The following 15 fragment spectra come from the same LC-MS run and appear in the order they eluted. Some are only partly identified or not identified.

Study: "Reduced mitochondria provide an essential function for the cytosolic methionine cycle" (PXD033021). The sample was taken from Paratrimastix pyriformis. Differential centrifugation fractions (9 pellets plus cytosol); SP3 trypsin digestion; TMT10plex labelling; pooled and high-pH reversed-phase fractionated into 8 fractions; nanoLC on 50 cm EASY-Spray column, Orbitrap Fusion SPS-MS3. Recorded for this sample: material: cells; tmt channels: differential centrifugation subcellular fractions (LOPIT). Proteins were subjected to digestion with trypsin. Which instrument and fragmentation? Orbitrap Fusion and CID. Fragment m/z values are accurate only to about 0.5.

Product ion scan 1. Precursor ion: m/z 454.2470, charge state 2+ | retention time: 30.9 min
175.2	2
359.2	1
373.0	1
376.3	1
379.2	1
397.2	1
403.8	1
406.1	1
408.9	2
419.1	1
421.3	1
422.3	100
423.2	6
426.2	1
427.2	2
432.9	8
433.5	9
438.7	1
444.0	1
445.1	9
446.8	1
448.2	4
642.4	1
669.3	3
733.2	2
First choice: no confident match

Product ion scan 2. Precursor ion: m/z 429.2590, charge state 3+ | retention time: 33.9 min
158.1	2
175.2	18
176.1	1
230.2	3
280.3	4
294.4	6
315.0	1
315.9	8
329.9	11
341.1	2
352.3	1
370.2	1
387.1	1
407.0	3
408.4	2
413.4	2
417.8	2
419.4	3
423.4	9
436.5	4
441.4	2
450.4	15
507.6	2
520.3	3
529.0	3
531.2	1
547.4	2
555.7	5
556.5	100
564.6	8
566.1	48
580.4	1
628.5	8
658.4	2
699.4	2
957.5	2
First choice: [TMT6plex]-K[TMT6plex]APGSPDR, probability 0.95
Formula: C50[13C]8H98N14[15N]2O16
Error: -0.3 ppm
Intensity explained: 61%
Residues the ladder does not order: P3-G4, P6-D7
Peak annotations:
158.1	2	y1-NH3
175.2	18	y1
176.1	1	none
230.2	3	none
280.3	4	none
294.4	6	b1++
315.0	1	none
315.9	8	none
329.9	11	b2++
341.1	2	none
352.3	1	none
370.2	1	none
387.1	1	none
407.0	3	b4++
408.4	2	none
413.4	2	none
417.8	2	none
419.4	3	none
423.4	9	precursor-H2O+++
436.5	4	none
441.4	2	none
450.4	15	b5++
507.6	2	none
520.3	3	none
529.0	3	none
531.2	1	none
547.4	2	b7-H2O++
555.7	5	none
556.5	100	b7++
564.6	8	none
566.1	48	none
580.4	1	none
628.5	8	y6
658.4	2	none
699.4	2	y7
957.5	2	none

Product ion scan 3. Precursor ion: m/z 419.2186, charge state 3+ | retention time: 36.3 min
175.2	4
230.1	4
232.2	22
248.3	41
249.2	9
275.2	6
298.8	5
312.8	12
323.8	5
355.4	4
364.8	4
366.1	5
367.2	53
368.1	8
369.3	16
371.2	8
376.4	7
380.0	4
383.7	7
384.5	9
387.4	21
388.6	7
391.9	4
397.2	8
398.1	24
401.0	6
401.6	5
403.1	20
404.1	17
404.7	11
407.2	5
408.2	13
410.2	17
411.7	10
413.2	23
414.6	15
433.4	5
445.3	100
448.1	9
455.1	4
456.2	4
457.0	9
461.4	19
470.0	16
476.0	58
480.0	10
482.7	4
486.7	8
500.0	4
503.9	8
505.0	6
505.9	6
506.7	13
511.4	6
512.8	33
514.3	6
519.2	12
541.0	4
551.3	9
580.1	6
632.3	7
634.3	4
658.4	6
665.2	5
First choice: [TMT6plex]-HPC[Carbamidomethyl]LATDGR, probability 0.95
Formula: C49[13C]4H87N16[15N]O16S
Error: -0.2 ppm
Intensity explained: 39%
Residues the ladder does not order: T6-D7
Peak annotations:
175.2	4	y1
230.1	4	none
232.2	22	y2
248.3	41	none
249.2	9	none
275.2	6	none
298.8	5	none
312.8	12	b3++
323.8	5	none
355.4	4	none
364.8	4	none
366.1	5	none
367.2	53	b1
368.1	8	b1 isotope
369.3	16	b4++
371.2	8	none
376.4	7	none
380.0	4	none
383.7	7	none
384.5	9	none
387.4	21	none
388.6	7	none
391.9	4	none
397.2	8	y7++
398.1	24	none
401.0	6	none
401.6	5	none
403.1	20	none
404.1	17	none
404.7	11	b5++
407.2	5	none
408.2	13	none
410.2	17	none
411.7	10	none
413.2	23	precursor-H2O+++
414.6	15	none
433.4	5	none
445.3	100	y8++
448.1	9	y4
455.1	4	none
456.2	4	none
457.0	9	none
461.4	19	none
470.0	16	none
476.0	58	none
480.0	10	none
482.7	4	none
486.7	8	none
500.0	4	none
503.9	8	none
505.0	6	none
505.9	6	none
506.7	13	none
511.4	6	none
512.8	33	b7++
514.3	6	none
519.2	12	y5
541.0	4	none
551.3	9	none
580.1	6	none
632.3	7	y6
634.3	4	none
658.4	6	none
665.2	5	none

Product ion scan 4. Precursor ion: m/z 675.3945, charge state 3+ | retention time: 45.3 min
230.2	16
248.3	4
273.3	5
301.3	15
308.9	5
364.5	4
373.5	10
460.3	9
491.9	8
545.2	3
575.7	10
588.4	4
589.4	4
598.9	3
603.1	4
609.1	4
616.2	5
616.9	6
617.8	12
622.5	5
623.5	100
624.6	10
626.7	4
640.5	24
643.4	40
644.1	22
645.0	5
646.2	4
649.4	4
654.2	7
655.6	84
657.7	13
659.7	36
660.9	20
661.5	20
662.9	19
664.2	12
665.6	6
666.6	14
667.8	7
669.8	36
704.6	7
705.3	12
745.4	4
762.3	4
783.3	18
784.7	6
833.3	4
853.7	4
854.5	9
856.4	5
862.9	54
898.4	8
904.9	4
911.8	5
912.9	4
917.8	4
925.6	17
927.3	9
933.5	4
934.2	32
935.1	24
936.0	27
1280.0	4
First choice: [TMT6plex]-APVQK[TMT6plex]PAEERPTSR, probability 0.70
Peak annotations:
230.2	16	none
248.3	4	none
273.3	5	a1
301.3	15	b1
308.9	5	y5++
364.5	4	none
373.5	10	y6++
460.3	9	y4
491.9	8	b5++
545.2	3	none
575.7	10	b7++ or y13+++
588.4	4	none
589.4	4	none
598.9	3	none
603.1	4	none
609.1	4	none
616.2	5	y5
616.9	6	none
617.8	12	none
622.5	5	none
623.5	100	none
624.6	10	none
626.7	4	none
640.5	24	b8++
643.4	40	none
644.1	22	none
645.0	5	none
646.2	4	none
649.4	4	none
654.2	7	none
655.6	84	none
657.7	13	none
659.7	36	none
660.9	20	none
661.5	20	none
662.9	19	none
664.2	12	none
665.6	6	none
666.6	14	none
667.8	7	none
669.8	36	precursor-H2O+++
704.6	7	none
705.3	12	b9++
745.4	4	y6
762.3	4	none
783.3	18	b10++
784.7	6	none
833.3	4	none
853.7	4	none
854.5	9	none
856.4	5	y7-H2O
862.9	54	y13++
898.4	8	none
904.9	4	none
911.8	5	none
912.9	4	none
917.8	4	none
925.6	17	b13++
927.3	9	none
933.5	4	none
934.2	32	none
935.1	24	none
936.0	27	none
1280.0	4	b8

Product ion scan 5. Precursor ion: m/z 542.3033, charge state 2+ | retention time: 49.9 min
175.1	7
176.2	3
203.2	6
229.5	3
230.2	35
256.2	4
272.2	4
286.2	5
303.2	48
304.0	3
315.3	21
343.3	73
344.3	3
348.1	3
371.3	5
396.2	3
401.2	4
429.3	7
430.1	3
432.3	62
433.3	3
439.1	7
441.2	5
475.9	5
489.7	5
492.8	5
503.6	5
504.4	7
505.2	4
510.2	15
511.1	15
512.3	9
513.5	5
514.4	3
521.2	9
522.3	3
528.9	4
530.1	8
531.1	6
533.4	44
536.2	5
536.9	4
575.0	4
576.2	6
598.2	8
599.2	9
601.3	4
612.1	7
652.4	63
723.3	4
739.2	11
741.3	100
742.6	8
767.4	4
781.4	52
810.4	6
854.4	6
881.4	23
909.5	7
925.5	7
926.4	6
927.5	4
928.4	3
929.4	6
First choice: [TMT6plex]-LPPDEQR, probability 0.65
Peak annotations:
175.1	7	y1
176.2	3	none
203.2	6	none
229.5	3	none
230.2	35	none
256.2	4	none
272.2	4	none
286.2	5	y2-NH3
303.2	48	y2
304.0	3	none
315.3	21	a1
343.3	73	b1
344.3	3	none
348.1	3	none
371.3	5	none
396.2	3	none
401.2	4	none
429.3	7	none
430.1	3	none
432.3	62	y3
433.3	3	y3 isotope
439.1	7	none
441.2	5	none
475.9	5	none
489.7	5	none
492.8	5	none
503.6	5	none
504.4	7	none
505.2	4	none
510.2	15	none
511.1	15	none
512.3	9	none
513.5	5	none
514.4	3	none
521.2	9	none
522.3	3	none
528.9	4	none
530.1	8	none
531.1	6	none
533.4	44	precursor-H2O++
536.2	5	none
536.9	4	none
575.0	4	none
576.2	6	none
598.2	8	none
599.2	9	none
601.3	4	none
612.1	7	none
652.4	63	b4
723.3	4	y6-H2O
739.2	11	none
741.3	100	y6
742.6	8	none
767.4	4	none
781.4	52	b5
810.4	6	none
854.4	6	none
881.4	23	none
909.5	7	b6
925.5	7	none
926.4	6	none
927.5	4	none
928.4	3	none
929.4	6	none

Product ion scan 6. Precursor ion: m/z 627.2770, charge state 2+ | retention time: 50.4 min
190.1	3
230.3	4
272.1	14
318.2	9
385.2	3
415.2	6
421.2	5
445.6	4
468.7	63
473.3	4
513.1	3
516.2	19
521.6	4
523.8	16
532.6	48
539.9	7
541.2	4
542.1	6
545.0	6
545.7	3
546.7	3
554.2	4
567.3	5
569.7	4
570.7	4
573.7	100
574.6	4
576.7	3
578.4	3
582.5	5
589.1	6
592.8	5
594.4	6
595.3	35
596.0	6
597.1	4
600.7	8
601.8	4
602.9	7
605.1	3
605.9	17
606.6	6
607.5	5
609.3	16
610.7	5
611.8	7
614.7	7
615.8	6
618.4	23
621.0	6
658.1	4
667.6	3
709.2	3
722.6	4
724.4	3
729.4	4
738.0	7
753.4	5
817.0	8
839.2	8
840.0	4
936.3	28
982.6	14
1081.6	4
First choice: [Acetyl]-M[Oxidation]QPPPEPEDR, probability 0.35
Peak annotations:
190.1	3	b1
230.3	4	none
272.1	14	y2-H2O
318.2	9	b2
385.2	3	none
415.2	6	b3
421.2	5	none
445.6	4	none
468.7	63	y8++
473.3	4	none
513.1	3	none
516.2	19	y4
521.6	4	none
523.8	16	y9-H2O++
532.6	48	y9++
539.9	7	none
541.2	4	none
542.1	6	none
545.0	6	none
545.7	3	none
546.7	3	none
554.2	4	none
567.3	5	none
569.7	4	none
570.7	4	none
573.7	100	none
574.6	4	none
576.7	3	none
578.4	3	none
582.5	5	none
589.1	6	none
592.8	5	none
594.4	6	none
595.3	35	none
596.0	6	none
597.1	4	none
600.7	8	none
601.8	4	none
602.9	7	none
605.1	3	none
605.9	17	none
606.6	6	none
607.5	5	none
609.3	16	b5
610.7	5	none
611.8	7	none
614.7	7	none
615.8	6	none
618.4	23	precursor-H2O++
621.0	6	none
658.1	4	none
667.6	3	none
709.2	3	none
722.6	4	none
724.4	3	none
729.4	4	none
738.0	7	none
753.4	5	none
817.0	8	none
839.2	8	y7
840.0	4	none
936.3	28	y8
982.6	14	none
1081.6	4	none

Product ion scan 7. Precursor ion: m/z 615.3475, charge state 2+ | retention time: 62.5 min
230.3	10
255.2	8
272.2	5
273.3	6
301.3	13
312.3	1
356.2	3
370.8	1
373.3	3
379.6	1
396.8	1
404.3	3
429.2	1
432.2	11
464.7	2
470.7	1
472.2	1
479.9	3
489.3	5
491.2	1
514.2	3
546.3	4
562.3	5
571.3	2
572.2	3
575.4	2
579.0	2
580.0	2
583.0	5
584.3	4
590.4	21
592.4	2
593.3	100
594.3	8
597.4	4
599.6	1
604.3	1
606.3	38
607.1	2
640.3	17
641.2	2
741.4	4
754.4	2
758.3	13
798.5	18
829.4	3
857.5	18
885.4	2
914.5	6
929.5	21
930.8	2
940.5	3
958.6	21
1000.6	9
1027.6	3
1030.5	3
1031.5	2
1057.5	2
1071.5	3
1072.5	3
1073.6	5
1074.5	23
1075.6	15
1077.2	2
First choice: unknown

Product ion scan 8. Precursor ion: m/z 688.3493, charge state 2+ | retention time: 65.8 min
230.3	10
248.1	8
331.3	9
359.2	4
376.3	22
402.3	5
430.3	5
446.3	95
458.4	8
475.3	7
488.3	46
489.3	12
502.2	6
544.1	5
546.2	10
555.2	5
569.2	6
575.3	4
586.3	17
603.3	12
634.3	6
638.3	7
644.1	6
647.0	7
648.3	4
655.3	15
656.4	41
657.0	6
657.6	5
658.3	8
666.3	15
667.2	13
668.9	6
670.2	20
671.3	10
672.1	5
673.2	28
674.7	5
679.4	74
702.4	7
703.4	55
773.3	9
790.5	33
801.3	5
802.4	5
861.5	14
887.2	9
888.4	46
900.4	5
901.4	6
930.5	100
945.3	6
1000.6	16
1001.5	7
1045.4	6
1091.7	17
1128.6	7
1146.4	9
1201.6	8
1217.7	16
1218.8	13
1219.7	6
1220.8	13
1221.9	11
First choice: [TMT6plex]-TDPTEDLAER, probability 0.95
Formula: C54[13C]4H95N14[15N]O23
Error: +0.8 ppm
Intensity explained: 44%
Residues the ladder does not order: P3-E5, A8-E9
Peak annotations:
230.3	10	none
248.1	8	none
331.3	9	b1
359.2	4	none
376.3	22	none
402.3	5	none
430.3	5	none
446.3	95	b2
458.4	8	none
475.3	7	none
488.3	46	y4
489.3	12	y4 isotope
502.2	6	none
544.1	5	none
546.2	10	none
555.2	5	none
569.2	6	none
575.3	4	none
586.3	17	y5-NH3
603.3	12	y5
634.3	6	none
638.3	7	none
644.1	6	none
647.0	7	none
648.3	4	none
655.3	15	none
656.4	41	none
657.0	6	none
657.6	5	none
658.3	8	none
666.3	15	none
667.2	13	none
668.9	6	none
670.2	20	none
671.3	10	none
672.1	5	none
673.2	28	none
674.7	5	none
679.4	74	precursor-H2O++
702.4	7	none
703.4	55	none
773.3	9	b5
790.5	33	none
801.3	5	none
802.4	5	none
861.5	14	none
887.2	9	none
888.4	46	b6
900.4	5	none
901.4	6	none
930.5	100	y8
945.3	6	none
1000.6	16	none
1001.5	7	b7
1045.4	6	y9
1091.7	17	none
1128.6	7	none
1146.4	9	none
1201.6	8	b9
1217.7	16	none
1218.8	13	none
1219.7	6	none
1220.8	13	none
1221.9	11	none

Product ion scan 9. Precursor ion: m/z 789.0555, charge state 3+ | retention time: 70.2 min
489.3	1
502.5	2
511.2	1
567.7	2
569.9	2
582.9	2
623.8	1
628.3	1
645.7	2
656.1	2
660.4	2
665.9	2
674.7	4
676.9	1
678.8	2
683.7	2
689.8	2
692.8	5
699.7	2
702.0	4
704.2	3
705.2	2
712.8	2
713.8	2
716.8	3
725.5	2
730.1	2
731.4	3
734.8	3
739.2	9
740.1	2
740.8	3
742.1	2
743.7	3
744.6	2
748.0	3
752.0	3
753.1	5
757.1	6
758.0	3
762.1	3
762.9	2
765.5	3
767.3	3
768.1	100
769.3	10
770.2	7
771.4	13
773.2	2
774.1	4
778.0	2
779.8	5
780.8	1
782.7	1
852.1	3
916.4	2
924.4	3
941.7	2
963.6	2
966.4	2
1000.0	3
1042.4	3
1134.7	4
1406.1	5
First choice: no reliable match

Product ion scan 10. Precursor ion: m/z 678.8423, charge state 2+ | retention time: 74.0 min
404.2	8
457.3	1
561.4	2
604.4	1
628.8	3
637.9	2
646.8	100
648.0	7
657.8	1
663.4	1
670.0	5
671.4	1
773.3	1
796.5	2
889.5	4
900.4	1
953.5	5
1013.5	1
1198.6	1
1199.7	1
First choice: [TMT6plex]-SSATFC[Carbamidomethyl]IDAR, probability 0.30
Peak annotations:
404.2	8	b2
457.3	1	none
561.4	2	none
604.4	1	none
628.8	3	none
637.9	2	none
646.8	100	none
648.0	7	none
657.8	1	none
663.4	1	none
670.0	5	precursor-H2O++
671.4	1	none
773.3	1	none
796.5	2	none
889.5	4	none
900.4	1	none
953.5	5	y8
1013.5	1	none
1198.6	1	none
1199.7	1	none

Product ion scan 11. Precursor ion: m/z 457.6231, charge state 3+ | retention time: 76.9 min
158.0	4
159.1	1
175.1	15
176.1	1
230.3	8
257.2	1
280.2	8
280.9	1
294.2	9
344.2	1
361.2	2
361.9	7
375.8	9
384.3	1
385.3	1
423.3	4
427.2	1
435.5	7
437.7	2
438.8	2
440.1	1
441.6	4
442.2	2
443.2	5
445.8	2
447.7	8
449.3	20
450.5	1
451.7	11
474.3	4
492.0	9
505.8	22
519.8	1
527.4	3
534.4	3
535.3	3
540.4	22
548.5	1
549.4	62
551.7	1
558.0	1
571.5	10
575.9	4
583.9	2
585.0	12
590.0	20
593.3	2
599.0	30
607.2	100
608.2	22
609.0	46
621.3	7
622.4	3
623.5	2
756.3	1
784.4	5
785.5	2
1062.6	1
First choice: [TMT6plex]-K[TMT6plex]YFISVR, probability 0.95
Formula: C60[13C]8H109N13[15N]2O14
Error: -0.9 ppm
Intensity explained: 46%
Residues the ladder does not order: none
Peak annotations:
158.0	4	y1-NH3
159.1	1	none
175.1	15	y1
176.1	1	none
230.3	8	none
257.2	1	none
280.2	8	none
280.9	1	none
294.2	9	b1++
344.2	1	none
361.2	2	y3
361.9	7	none
375.8	9	b2++
384.3	1	none
385.3	1	none
423.3	4	none
427.2	1	none
435.5	7	none
437.7	2	none
438.8	2	none
440.1	1	none
441.6	4	none
442.2	2	none
443.2	5	none
445.8	2	none
447.7	8	none
449.3	20	b3++
450.5	1	none
451.7	11	precursor-H2O+++
474.3	4	y4
492.0	9	none
505.8	22	b4++
519.8	1	none
527.4	3	none
534.4	3	none
535.3	3	none
540.4	22	b5-H2O++
548.5	1	none
549.4	62	b5++
551.7	1	none
558.0	1	none
571.5	10	none
575.9	4	none
583.9	2	none
585.0	12	none
590.0	20	b6-H2O++
593.3	2	none
599.0	30	b6++
607.2	100	none
608.2	22	none
609.0	46	none
621.3	7	y5
622.4	3	y5 isotope
623.5	2	none
756.3	1	none
784.4	5	y6
785.5	2	y6 isotope
1062.6	1	none

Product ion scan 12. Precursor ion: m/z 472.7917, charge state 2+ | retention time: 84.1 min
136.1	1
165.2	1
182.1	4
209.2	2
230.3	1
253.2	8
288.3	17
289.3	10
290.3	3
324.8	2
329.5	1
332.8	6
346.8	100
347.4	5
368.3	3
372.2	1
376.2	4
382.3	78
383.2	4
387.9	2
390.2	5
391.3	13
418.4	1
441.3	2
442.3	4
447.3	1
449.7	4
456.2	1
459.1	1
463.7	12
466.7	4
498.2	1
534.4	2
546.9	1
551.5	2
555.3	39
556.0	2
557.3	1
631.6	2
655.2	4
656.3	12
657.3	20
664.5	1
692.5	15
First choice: unassigned

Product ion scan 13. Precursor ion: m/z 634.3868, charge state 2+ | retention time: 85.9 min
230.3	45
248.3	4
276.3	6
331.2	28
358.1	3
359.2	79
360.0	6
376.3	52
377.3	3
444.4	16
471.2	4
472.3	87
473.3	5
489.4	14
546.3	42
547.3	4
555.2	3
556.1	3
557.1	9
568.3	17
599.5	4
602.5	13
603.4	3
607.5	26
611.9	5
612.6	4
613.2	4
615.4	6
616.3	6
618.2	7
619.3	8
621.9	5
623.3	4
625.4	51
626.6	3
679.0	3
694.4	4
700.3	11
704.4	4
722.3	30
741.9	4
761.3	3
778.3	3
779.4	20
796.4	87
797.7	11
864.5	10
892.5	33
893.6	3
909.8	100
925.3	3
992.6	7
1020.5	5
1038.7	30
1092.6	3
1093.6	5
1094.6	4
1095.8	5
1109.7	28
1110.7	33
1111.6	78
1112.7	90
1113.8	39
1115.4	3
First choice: [TMT6plex]-ELYSGLK[TMT6plex], probability 0.70
Peak annotations:
230.3	45	none
248.3	4	none
276.3	6	none
331.2	28	a1
358.1	3	none
359.2	79	b1
360.0	6	b1 isotope
376.3	52	y1
377.3	3	y1 isotope
444.4	16	a2
471.2	4	none
472.3	87	b2
473.3	5	b2 isotope
489.4	14	y2
546.3	42	y3
547.3	4	y3 isotope
555.2	3	none
556.1	3	none
557.1	9	none
568.3	17	none
599.5	4	none
602.5	13	none
603.4	3	none
607.5	26	none
611.9	5	none
612.6	4	none
613.2	4	none
615.4	6	y4-H2O
616.3	6	y4-NH3
618.2	7	none
619.3	8	none
621.9	5	none
623.3	4	none
625.4	51	precursor-H2O++
626.6	3	none
679.0	3	none
694.4	4	a4
700.3	11	none
704.4	4	b4-H2O
722.3	30	b4
741.9	4	none
761.3	3	b5-H2O
778.3	3	none
779.4	20	b5
796.4	87	y5
797.7	11	none
864.5	10	a6
892.5	33	b6
893.6	3	b6 isotope
909.8	100	none
925.3	3	none
992.6	7	none
1020.5	5	none
1038.7	30	none
1092.6	3	none
1093.6	5	none
1094.6	4	none
1095.8	5	none
1109.7	28	none
1110.7	33	none
1111.6	78	none
1112.7	90	none
1113.8	39	none
1115.4	3	none

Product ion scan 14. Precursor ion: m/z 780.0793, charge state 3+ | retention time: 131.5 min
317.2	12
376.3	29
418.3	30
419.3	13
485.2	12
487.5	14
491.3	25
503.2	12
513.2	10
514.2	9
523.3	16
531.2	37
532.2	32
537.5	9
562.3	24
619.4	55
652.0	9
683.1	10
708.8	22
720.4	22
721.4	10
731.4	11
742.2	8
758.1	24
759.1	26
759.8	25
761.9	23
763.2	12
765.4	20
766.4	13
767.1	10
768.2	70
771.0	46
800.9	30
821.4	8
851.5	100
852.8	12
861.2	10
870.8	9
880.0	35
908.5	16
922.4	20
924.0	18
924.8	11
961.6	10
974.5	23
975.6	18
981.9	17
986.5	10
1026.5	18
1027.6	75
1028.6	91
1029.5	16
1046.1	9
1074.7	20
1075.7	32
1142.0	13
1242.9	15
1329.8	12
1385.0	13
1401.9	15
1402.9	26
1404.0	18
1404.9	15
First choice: [TMT6plex]-AALEQMLSDDITTTGADK[TMT6plex], probability 0.90
Formula: C93[13C]8H170N22[15N]2O36S
Error: +0.9 ppm
Intensity explained: 30%
Residues the ladder does not order: A1-L3, E4-Q5, M6-L7, S8-I11
Peak annotations:
317.2	12	none
376.3	29	y1
418.3	30	none
419.3	13	none
485.2	12	b3
487.5	14	none
491.3	25	y2
503.2	12	none
513.2	10	none
514.2	9	none
523.3	16	none
531.2	37	none
532.2	32	none
537.5	9	none
562.3	24	y3
619.4	55	y4
652.0	9	none
683.1	10	none
708.8	22	b11++
720.4	22	y5
721.4	10	y5 isotope
731.4	11	none
742.2	8	b5
758.1	24	none
759.1	26	none
759.8	25	none
761.9	23	none
763.2	12	none
765.4	20	none
766.4	13	none
767.1	10	none
768.2	70	none
771.0	46	none
800.9	30	b13-H2O++
821.4	8	y6
851.5	100	b14-H2O++
852.8	12	none
861.2	10	none
870.8	9	none
880.0	35	b15-H2O++
908.5	16	none
922.4	20	y7
924.0	18	none
924.8	11	none
961.6	10	none
974.5	23	none
975.6	18	none
981.9	17	b17++
986.5	10	b7
1026.5	18	none
1027.6	75	none
1028.6	91	none
1029.5	16	none
1046.1	9	none
1074.7	20	none
1075.7	32	none
1142.0	13	none
1242.9	15	none
1329.8	12	none
1385.0	13	none
1401.9	15	none
1402.9	26	none
1404.0	18	none
1404.9	15	none

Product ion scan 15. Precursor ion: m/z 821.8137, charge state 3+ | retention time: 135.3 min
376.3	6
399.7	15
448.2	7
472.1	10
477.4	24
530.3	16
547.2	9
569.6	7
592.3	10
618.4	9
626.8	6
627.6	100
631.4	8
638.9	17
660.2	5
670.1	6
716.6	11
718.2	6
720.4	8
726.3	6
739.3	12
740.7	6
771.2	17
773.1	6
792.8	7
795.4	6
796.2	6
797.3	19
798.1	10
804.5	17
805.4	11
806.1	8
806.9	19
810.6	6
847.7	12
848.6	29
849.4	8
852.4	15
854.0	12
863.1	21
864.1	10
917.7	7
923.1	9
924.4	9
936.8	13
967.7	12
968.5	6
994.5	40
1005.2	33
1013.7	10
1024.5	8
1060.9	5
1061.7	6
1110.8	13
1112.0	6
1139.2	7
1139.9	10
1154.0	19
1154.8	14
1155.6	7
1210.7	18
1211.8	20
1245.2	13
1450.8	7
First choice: no confident match